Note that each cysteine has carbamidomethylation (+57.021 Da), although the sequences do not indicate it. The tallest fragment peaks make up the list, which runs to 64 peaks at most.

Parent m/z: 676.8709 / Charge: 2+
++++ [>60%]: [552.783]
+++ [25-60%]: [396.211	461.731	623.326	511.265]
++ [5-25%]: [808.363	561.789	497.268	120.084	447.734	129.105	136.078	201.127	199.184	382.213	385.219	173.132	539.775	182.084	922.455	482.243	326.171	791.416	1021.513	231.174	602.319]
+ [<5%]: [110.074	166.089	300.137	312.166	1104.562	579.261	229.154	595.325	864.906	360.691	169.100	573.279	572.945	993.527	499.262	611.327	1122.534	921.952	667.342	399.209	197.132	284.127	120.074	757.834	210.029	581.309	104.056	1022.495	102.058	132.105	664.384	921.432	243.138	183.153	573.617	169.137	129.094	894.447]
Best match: RLDTHPAMVTVL - 0.99
Formula: C59H101N17O17S
Monoisotopic mass: 1351.7282 Da
Precursor mass error: -0.7 ppm
Explained intensity: 58%
Bonds covered: 8 of 11
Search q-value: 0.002
Protein: Heat shock protein 75 kDa, mitochondrial (TRAP1, Q12931)
Protein positions: 602-613
Organism: Homo sapiens
Order not fixed by the main ion series: R1-D3, T4-H5
Assigned peaks: 300.137 [internal-PAM], 360.691 [b6 2+], 385.219 [b3], 396.211 [b7 2+], 399.209 [internal-PAMV], 461.731 [b8 2+], 511.265 [b9 2+], 552.783 [b10-H2O 2+], 561.789 [b10 2+], 602.319 [b11-H2O 2+], 611.327 [b11 2+], 623.326 [b5], 791.416 [b7], 922.455 [b8], 1104.562 [b10-H2O]

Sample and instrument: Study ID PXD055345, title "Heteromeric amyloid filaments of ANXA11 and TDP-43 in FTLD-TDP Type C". Sample source (organism): Homo sapiens. Conditions of this sample: material: prefrontal cortex, sarkosyl-insoluble filament extract; clinical group: FTLD-TDP type C; extract: sarkosyl-insoluble, chymotrypsin digest; fraction: 1. The proteins had been digested by chymotrypsin. Spectra were acquired by HCD fragmentation; the instrument was Q Exactive Plus.